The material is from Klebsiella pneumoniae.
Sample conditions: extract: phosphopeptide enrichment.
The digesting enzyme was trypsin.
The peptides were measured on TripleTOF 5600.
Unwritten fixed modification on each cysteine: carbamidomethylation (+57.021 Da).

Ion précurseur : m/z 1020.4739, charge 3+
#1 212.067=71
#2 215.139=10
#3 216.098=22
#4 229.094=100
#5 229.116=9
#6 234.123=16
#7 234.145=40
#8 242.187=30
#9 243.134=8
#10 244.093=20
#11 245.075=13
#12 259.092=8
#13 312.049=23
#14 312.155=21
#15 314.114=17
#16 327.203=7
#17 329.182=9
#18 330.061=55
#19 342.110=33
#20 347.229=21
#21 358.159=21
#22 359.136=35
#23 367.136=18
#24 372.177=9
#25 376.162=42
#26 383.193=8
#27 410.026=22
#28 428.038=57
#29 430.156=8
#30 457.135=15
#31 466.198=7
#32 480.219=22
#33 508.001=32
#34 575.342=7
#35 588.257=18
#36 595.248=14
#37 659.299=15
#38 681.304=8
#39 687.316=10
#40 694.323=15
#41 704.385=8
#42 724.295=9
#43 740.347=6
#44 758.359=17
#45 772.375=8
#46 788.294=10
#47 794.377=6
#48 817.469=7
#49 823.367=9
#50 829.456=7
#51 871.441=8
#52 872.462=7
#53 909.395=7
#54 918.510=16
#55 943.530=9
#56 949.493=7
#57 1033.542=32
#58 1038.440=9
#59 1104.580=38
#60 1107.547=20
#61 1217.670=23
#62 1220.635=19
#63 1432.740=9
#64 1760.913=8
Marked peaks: [(212.067, "b2-NH3"), (215.139, "y4-NH3²⁺"), (229.094, "b2"), (234.145, "y2"), (329.182, "int. SQL"), (347.229, "y3"), (358.159, "int. EDI"), (359.136, "b3-NH3"), (367.136, "int. HND"), (372.177, "int. LEE"), (376.162, "b3"), (430.156, "int. DENA"), (480.219, "int. DIHN"), (575.342, "y5"), (704.385, "y6"), (788.294, "b7-NH3"), (817.469, "y7"), (918.510, "y8"), (1033.542, "y9"), (1104.580, "y10"), (1217.670, "y11")]
Top hit: NNFDENAEDIHNDVSQLADTLEEVLKS
Confidence: very high
Elemental formula: C128H199N35O52; Share of listed intensity explained: 45%; Cleavages seen: 11 of 26; Precursor neutral mass: 3058.400 Da; Order taken from the database: D4-Q16, E23-V24, K26-S27